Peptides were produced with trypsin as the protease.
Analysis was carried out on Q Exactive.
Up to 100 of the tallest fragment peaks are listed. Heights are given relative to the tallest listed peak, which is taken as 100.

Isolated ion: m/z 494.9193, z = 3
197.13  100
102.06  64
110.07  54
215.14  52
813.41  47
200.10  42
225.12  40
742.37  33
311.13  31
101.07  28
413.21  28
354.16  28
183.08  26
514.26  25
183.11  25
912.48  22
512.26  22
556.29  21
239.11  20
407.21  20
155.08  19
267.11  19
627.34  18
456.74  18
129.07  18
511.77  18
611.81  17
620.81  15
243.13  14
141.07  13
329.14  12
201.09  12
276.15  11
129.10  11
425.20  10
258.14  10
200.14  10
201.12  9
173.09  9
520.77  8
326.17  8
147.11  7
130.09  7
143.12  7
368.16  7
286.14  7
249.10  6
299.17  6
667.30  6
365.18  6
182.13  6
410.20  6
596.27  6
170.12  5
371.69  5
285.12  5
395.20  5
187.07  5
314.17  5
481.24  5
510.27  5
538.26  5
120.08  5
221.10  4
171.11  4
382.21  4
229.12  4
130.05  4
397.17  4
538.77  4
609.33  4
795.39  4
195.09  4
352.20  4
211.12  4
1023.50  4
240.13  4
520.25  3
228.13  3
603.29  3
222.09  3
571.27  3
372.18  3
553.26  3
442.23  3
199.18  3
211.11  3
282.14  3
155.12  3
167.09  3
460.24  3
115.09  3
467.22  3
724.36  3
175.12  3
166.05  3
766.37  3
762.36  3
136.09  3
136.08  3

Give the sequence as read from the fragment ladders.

At charge 3+, a precursor m/z of 494.9193 gives a neutral mass of 1481.736 Da.

For the y series, read from the C-terminus and start from water plus a proton (19.018):
y1 147.11: +128.09 = K
y2 276.15: +129.04 = E
y3 413.21: +137.06 = H
y4 514.26: +101.05 = T
y5 627.34: +113.08 = L/I
y6 742.37: +115.03 = D
y7 813.41: +71.04 = A
y8 912.48: +99.07 = V
Step from the final y ion to the whole peptide (MH+): 570.26 = unidentified residues

b ladder as read from the N-terminus, with a proton (1.007) as the base:
b2 243.13: +242.12 = maybe E + L/I, or K + N; order not shown
b3 372.18: +129.05 = E
b5 571.27: +199.09 = maybe A + Q; order not shown

The steps fix <242.12>E<199.09>VADLTHEK, where a mass stands for residues that they leave open. Mass does not tell L from I, so L stands for either.

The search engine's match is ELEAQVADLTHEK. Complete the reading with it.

- EL: calculated 242.127, observed 242.12
- AQ: calculated 199.096, observed 199.09
The peptide's calculated mass is 1481.736 Da.

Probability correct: 99%
Fragment matches: {"147.11": "y1", "276.15": "y2", "413.21": "y3", "514.26": "y4", "627.34": "y5", "314.17": "y5++", "742.37": "y6", "371.69": "y6++", "813.41": "y7", "407.21": "y7++", "912.48": "y8", "456.74": "y8++", "520.77": "y9++", "556.29": "y10++", "620.81": "y11++", "243.13": "b2", "372.18": "b3", "571.27": "b5", "129.10": "y1-H2O", "130.09": "y1-NH3", "258.14": "y2-H2O", "395.20": "y3-H2O", "609.33": "y5-H2O", "795.39": "y7-H2O", "1023.50": "y9-NH3", "511.77": "y9-H2O++", "512.26": "y9-NH3++", "611.81": "y11-H2O++", "225.12": "b2-H2O", "354.16": "b3-H2O", "425.20": "b4-H2O", "553.26": "b5-H2O", "102.06": "a1", "215.14": "a2", "143.12": "internal VA-CO", "171.11": "internal VA", "173.09": "internal EA-CO", "183.08": "internal EA-H2O", "187.07": "internal AD", "200.10": "internal AQ", "200.14": "internal QV-CO", "201.09": "internal EA", "201.12": "internal DL-CO", "211.12": "internal TH-CO", "221.10": "internal TH-H2O", "228.13": "internal QV", "229.12": "internal DL", "239.11": "internal TH", "249.10": "internal HE-H2O", "267.11": "internal HE", "286.14": "internal VAD", "299.17": "internal AQV", "311.13": "internal EAQ-H2O", "329.14": "internal EAQ", "352.20": "internal LTH", "368.16": "internal THE", "442.23": "internal LEAQ", "467.22": "internal DLTH", "481.24": "internal LTHE", "101.07": "Imm-Q", "110.07": "Imm-H"}